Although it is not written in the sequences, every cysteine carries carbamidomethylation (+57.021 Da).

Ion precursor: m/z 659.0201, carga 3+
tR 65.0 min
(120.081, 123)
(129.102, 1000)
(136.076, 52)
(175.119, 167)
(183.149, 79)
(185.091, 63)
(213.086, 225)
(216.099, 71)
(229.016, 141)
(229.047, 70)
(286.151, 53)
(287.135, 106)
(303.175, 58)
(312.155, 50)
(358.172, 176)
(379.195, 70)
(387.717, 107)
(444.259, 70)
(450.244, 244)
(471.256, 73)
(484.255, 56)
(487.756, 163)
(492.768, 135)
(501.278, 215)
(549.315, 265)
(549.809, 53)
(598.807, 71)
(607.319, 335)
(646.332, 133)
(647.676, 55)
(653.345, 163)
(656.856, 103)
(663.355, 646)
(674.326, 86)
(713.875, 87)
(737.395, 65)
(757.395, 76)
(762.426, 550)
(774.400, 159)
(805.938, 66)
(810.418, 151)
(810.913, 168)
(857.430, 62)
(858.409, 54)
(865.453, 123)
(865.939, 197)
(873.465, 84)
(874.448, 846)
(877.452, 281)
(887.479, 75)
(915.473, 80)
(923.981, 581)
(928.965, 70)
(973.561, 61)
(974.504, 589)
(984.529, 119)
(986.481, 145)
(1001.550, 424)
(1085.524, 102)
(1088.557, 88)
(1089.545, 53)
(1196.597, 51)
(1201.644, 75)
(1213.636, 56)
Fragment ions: 175.119 is y1; 303.175 is y2; 450.244 is y3; 549.315 is y4; 663.355 is y5; 762.426 is y6; 877.452 is y7; 974.504 is y8; 487.756 is y8^2; 1088.557 is y9; 810.418 is y13^2; 874.448 is y14^2; 923.981 is y15^2; 387.717 is b6^2; 444.259 is b7^2; 1001.550 is b8; 501.278 is b8^2; 549.809 is b9^2; 1213.636 is b10; 607.319 is b10^2; 656.856 is b11^2; 713.875 is b12^2; 286.151 is y2-NH3; 646.332 is y5-NH3; 865.939 is y14-NH3^2; 915.473 is y15-NH3^2; 757.395 is b6-NH3; 984.529 is b8-NH3; 492.768 is b8-NH3^2; 1196.597 is b10-NH3; 598.807 is b10-NH3^2; 973.561 is a8; 653.345 is precursor-NH3^3; 185.091 is internal PD-CO; 213.086 is internal PD; 312.155 is internal PDV; 120.081 is immonium F; 810.913 is y13^2 13C
Top candidate: KVQFRDLNPDVNVFQR, 0.99
Modifications: none; Formula: C88H139N27O25; Mass error: -2.6 ppm; Matched intensity: 71%; Bonds covered: 13 of 15; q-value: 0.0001; Organism: Homo sapiens

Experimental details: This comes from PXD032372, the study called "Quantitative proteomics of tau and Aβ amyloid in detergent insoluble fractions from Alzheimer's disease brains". The biological source of the sample is Homo sapiens. Experimental condition: material: frontal cortex; clinical group: Alzheimer's disease. The protease used was Lys-N. Fragment spectra were generated by HCD and measured on Orbitrap Eclipse.